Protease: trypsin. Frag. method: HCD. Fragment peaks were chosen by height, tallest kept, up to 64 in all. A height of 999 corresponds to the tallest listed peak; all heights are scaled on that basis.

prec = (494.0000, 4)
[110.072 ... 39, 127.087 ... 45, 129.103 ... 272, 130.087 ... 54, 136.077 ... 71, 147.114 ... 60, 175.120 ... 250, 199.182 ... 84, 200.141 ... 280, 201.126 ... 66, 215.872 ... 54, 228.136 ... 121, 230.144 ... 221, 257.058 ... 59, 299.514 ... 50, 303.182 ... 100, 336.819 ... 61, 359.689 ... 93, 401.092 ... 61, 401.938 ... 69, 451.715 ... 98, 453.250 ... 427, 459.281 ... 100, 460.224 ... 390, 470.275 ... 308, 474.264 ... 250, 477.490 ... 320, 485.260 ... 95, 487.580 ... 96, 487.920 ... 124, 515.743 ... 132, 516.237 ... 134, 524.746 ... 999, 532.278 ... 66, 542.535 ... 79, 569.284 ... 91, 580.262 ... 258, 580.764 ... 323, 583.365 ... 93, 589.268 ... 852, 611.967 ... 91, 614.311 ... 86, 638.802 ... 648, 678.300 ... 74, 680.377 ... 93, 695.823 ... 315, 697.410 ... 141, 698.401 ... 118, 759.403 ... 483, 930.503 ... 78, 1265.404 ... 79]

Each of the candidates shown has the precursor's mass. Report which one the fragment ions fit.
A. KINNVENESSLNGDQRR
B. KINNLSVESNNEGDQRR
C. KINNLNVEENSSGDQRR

C fits best. b and y ions matched: 4 for A, 6 for B and 12 for C.

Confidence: 90%
Explained peaks: {"y1": 175.120, "int(IN-CO)": 200.141, "int(IN)": 228.136, "y3++": 230.144, "y6++": 359.689, "y8-NH3++": 451.715, "b4-NH3": 453.250, "y3": 459.281, "y8++": 460.224, "b4": 470.275, "y9-H2O++": 515.743, "y9-NH3++": 516.237, "y9++": 524.746, "y10-H2O++": 580.262, "y10-H2O++ 13C": 580.764, "b5": 583.365, "y10++": 589.268, "y5-NH3": 614.311, "y11++": 638.802, "b6-NH3": 680.377, "y12++": 695.823, "b6": 697.410}